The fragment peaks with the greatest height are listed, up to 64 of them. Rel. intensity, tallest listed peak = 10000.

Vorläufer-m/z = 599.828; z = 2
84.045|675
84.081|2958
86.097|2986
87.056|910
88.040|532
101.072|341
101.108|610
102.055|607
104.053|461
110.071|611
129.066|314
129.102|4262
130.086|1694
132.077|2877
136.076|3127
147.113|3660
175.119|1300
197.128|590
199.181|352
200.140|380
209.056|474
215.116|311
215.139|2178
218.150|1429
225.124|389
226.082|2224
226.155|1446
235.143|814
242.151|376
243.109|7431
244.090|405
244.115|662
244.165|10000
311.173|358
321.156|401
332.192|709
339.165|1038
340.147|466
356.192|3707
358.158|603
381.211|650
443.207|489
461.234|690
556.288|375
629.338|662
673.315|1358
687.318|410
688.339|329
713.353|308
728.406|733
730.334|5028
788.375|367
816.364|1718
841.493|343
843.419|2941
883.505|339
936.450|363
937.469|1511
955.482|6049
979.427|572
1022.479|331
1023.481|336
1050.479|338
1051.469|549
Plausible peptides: no peptide assigned
Measured neutral mass: 1197.641 Da

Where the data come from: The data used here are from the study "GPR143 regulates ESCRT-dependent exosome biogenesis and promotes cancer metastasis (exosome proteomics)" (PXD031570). The sample was sourced from Homo sapiens. MS/MS acquired on Q Exactive.